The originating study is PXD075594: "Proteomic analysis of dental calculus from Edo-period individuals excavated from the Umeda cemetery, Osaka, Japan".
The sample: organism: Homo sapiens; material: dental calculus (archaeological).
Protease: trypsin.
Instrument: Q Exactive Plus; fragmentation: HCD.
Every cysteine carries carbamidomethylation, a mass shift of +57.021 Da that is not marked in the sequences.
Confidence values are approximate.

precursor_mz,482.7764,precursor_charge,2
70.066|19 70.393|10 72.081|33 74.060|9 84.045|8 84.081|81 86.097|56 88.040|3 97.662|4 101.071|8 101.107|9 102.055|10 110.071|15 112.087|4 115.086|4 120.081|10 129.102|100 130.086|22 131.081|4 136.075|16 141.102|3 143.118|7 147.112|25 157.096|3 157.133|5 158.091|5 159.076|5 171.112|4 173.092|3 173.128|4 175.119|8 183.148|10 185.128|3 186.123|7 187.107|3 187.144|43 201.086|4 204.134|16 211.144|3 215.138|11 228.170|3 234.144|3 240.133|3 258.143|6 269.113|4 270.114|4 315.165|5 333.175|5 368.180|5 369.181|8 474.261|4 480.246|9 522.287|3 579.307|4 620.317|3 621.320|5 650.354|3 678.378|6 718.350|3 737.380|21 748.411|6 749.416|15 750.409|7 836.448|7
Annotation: 72.08 is imm. V, 84.08 is imm. K-NH3, 101.11 is a1, 120.08 is imm. F, 129.10 is y1-H2O, 130.09 is y1-NH3, 147.11 is y1, 186.12 is y2-H2O, 187.11 is y2-NH3, 204.13 is y2, 211.14 is b2-NH3, 228.17 is b2, 240.13 is int. VSA-H2O, 258.14 is int. VSA, 315.17 is y3-H2O, 333.18 is y3, 474.26 is precursor-NH3++, 480.25 is y4, 579.31 is y5, 650.35 is y6, 737.38 is y7, 836.45 is y8
Top candidate: KVSAVFQ[Deamidated]GK
Certainty: high, 99%
Elemental formula: C44H73N11O13 | Precursor mass error: -0.7 ppm | Matched intensity: 51% | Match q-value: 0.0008 | Measured neutral mass: 963.538 Da